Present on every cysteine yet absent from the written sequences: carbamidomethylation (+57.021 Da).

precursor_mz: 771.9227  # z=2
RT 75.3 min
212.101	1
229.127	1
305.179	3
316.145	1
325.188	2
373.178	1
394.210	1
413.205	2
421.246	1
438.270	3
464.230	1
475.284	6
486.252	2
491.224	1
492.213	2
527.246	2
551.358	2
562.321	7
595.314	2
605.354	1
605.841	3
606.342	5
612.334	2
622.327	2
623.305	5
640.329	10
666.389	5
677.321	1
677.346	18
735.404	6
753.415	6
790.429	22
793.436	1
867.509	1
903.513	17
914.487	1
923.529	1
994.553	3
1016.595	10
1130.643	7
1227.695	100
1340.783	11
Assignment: SDLPNLLLDSGIASK (confidence 0.99)
PTMs: none | Precursor mass error: +0.5 ppm | Share of listed intensity explained: 88% | Bond coverage: 10 of 14 | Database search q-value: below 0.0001 | Protein's organism: Flavobacterium johnsoniae | Precursor neutral mass: 1541.831 Da | Order not fixed by the main ion series: S1-D2, G11-I12, A13-K15
Peak labels: 212.101 -> int PN, 305.179 -> y3, 316.145 -> b3, 325.188 -> int LPN, 413.205 -> b4, 438.270 -> int LPNL, 475.284 -> y5, 527.246 -> b5, 551.358 -> int PNLLL, 562.321 -> y6, 605.354 -> y12-18(2+), 605.841 -> y12-17(2+), 612.334 -> a6, 622.327 -> b6-18, 623.305 -> b6-17, 640.329 -> b6, 677.346 -> y7, 735.404 -> b7-18, 753.415 -> b7, 790.429 -> y8, 903.513 -> y9, 1016.595 -> y10, 1130.643 -> y11, 1227.695 -> y12, 1340.783 -> y13

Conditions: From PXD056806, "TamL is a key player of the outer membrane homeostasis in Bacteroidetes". The sample under study is from Flavobacterium johnsoniae. Experimental condition: medium: CYE medium. The peptides come from proteins digested with trypsin. MS instrument: timsTOF Pro.